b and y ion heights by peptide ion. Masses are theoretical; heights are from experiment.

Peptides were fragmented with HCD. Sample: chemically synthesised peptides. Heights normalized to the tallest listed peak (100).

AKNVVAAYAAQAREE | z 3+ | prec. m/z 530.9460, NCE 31
MZ=703.3369|INT=100.0 y6+
MZ=632.2998|INT=79.0 y5+
MZ=504.2412|INT=64.0 y4+
MZ=774.3741|INT=57.0 y7+
MZ=654.3933|INT=50.0 b7+
MZ=817.4567|INT=31.0 b8+
MZ=148.0604|INT=29.0 y1+
MZ=433.2041|INT=16.0 y3+
MZ=583.3562|INT=15.0 b6+
MZ=888.4938|INT=15.0 b9+
MZ=937.4374|INT=11.0 y8+
MZ=512.3191|INT=10.0 b5+
MZ=316.6536|INT=9.0 y5++
MZ=352.1721|INT=8.0 y6++
MZ=409.2320|INT=7.0 b8++
MZ=200.1394|INT=5.0 b2+
MZ=413.2507|INT=5.0 b4+
MZ=387.6907|INT=4.0 y7++
MZ=959.5309|INT=4.0 b10+
MZ=327.7003|INT=3.0 b7++
MZ=444.7505|INT=3.0 b9++
MZ=469.2223|INT=3.0 y8++
MZ=657.8675|INT=3.0 b13++
MZ=760.3968|INT=3.0 y14++
MZ=1008.4745|INT=3.0 y9+
MZ=292.1818|INT=2.0 b6++
MZ=314.1823|INT=2.0 b3+
MZ=1079.5116|INT=2.0 y10+

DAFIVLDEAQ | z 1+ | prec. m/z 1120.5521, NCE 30
MZ=334.1397|INT=100.0 b3+
MZ=447.2238|INT=78.0 b4+
MZ=546.2922|INT=38.0 b5+
MZ=147.0764|INT=7.0 y1+
MZ=218.1135|INT=7.0 y2+
MZ=187.0713|INT=5.0 b2+
MZ=659.3763|INT=5.0 b6+
MZ=575.2672|INT=3.0 y5+
MZ=774.4033|INT=3.0 b7+
MZ=462.1831|INT=2.0 y4+
MZ=674.3356|INT=2.0 y6+
MZ=903.4458|INT=2.0 b8+

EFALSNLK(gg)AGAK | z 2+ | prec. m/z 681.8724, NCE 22
MZ=902.5054|INT=100.0 y8+
MZ=348.1554|INT=37.0 b3+
MZ=543.8170|INT=36.0 y10++
MZ=1015.5895|INT=36.0 y9+
MZ=815.4734|INT=30.0 y7+
MZ=1086.6266|INT=29.0 y10+
MZ=588.3464|INT=21.0 y5+
MZ=277.1183|INT=19.0 b2+
MZ=346.2085|INT=17.0 y4+
MZ=275.1714|INT=13.0 y3+
MZ=461.2395|INT=13.0 b4+
MZ=508.2984|INT=11.0 y9++
MZ=701.4304|INT=11.0 y6+
MZ=617.3511|INT=10.0 y11++
MZ=147.1128|INT=7.0 y1+
MZ=1017.5364|INT=7.0 b8+
MZ=1088.5735|INT=6.0 b9+
MZ=451.7563|INT=5.0 y8++
MZ=548.2715|INT=5.0 b5+
MZ=1216.6321|INT=5.0 b11+
MZ=775.3985|INT=4.0 b7+
MZ=218.1499|INT=2.0 y2+
MZ=662.3144|INT=2.0 b6+
MZ=1145.5950|INT=2.0 b10+

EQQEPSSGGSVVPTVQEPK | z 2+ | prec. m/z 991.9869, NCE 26
MZ=798.4356|INT=100.0 y7+
MZ=1468.7642|INT=56.0 y15+
MZ=734.8857|INT=40.0 y15++
MZ=515.2096|INT=26.0 b4+
MZ=1185.5382|INT=25.0 b12+
MZ=897.5040|INT=24.0 y8+
MZ=258.1085|INT=21.0 b2+
MZ=1197.6473|INT=17.0 y12+
MZ=863.4363|INT=16.0 y17++
MZ=244.1656|INT=14.0 y2+
MZ=501.2667|INT=11.0 y4+
MZ=386.1670|INT=10.0 b3+
MZ=1140.6259|INT=8.0 y11+
MZ=1284.6794|INT=8.0 y13+
MZ=996.5724|INT=7.0 y9+
MZ=1086.4698|INT=6.0 b11+
MZ=786.3264|INT=5.0 b7+
MZ=1083.6045|INT=5.0 y10+
MZ=373.2082|INT=4.0 y3+
MZ=600.3351|INT=4.0 y5+
MZ=843.3479|INT=3.0 b8+
MZ=900.3694|INT=3.0 b9+
MZ=1371.7114|INT=3.0 y14+
MZ=1597.8068|INT=3.0 y16+
MZ=987.4014|INT=2.0 b10+
MZ=1482.7070|INT=2.0 b15+
MZ=699.2944|INT=1.0 b6+

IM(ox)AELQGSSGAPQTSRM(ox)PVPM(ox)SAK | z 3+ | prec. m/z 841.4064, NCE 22
MZ=910.9351|INT=100.0 y18++
MZ=1131.5463|INT=68.8 y22++
MZ=974.9644|INT=56.2 y19++
MZ=261.1267|INT=50.0 b2+
MZ=1031.5065|INT=43.8 y20++
MZ=461.2065|INT=37.5 b4+
MZ=702.3491|INT=31.2 b6+
MZ=731.3630|INT=31.2 y13++
MZ=574.2905|INT=25.0 b5+
MZ=795.3923|INT=25.0 y15++
MZ=332.1638|INT=18.8 b3+
MZ=838.9084|INT=18.8 y16++
MZ=882.4244|INT=18.8 y17++
MZ=1096.0277|INT=18.8 y21++
MZ=549.2701|INT=12.5 y5+
MZ=1061.4932|INT=12.5 b11+
MZ=846.4026|INT=6.2 b8+
MZ=987.4746|INT=6.2 b19++

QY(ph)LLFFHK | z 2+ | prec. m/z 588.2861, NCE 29
MZ=578.3085|INT=100.0 y4+
MZ=431.2401|INT=55.0 y3+
MZ=284.1717|INT=46.0 y2+
MZ=691.3926|INT=39.0 y5+
MZ=804.4767|INT=36.0 y6+
MZ=147.1128|INT=17.0 y1+
MZ=372.0955|INT=17.0 b2+
MZ=515.2333|INT=16.0 b7++
MZ=485.1796|INT=13.0 b3+
MZ=1047.5063|INT=12.0 y7+
MZ=1029.4594|INT=7.0 b7+
MZ=524.2568|INT=5.0 y7++
MZ=745.3320|INT=2.0 b5+
MZ=892.4005|INT=2.0 b6+
MZ=402.7420|INT=1.0 y6++